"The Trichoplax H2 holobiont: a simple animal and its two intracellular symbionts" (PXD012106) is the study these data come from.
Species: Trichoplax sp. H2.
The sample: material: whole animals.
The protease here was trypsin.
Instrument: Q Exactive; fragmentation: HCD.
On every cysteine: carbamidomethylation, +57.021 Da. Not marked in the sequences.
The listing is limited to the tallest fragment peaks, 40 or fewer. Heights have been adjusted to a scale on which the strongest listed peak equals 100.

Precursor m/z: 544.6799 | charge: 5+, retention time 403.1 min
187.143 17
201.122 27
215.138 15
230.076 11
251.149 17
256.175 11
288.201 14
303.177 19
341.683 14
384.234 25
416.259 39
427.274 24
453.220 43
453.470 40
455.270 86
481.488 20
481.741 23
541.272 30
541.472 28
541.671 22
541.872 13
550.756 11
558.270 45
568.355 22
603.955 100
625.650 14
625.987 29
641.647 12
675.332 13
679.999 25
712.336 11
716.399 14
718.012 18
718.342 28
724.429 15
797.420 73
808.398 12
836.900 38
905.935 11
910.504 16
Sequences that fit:
1. RVQALNDLHGELERENYHEIQR, probability 0.99
Mods: none
Elemental formula: C115H183N39O38
Monoisotopic mass: 2718.3586 Da
Precursor error: +1.7 ppm
Intensity explained: 74%
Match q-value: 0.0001
Protein match: Calponin-homology (CH) domain-containing protein (TRIADDRAFT_61380, B3SAU1)
Precursor neutral mass: 2718.363 Da
Annotated peaks:
mz,ion
230.08,int ND
251.15,int LH
256.18,b(2)
303.18,y(2)
341.68,y(5)^2
384.23,b(3)
416.26,y(3)
427.27,a(4)
455.27,b(4)
541.27,precursor-17^5
541.47,precursor-17^5 iso1
541.67,precursor-17^5 iso2
541.87,precursor-17^5 iso3
558.27,y(13)^3
568.36,b(5)
603.96,y(14)^3
625.65,b(16)^3
625.99,b(16)^3 iso1
641.65,y(15)^3
680.00,b(17)^3
718.01,y(17)^3
718.34,y(17)^3 iso1
797.42,b(7)
808.40,y(12)^2
836.90,y(13)^2
910.50,b(8)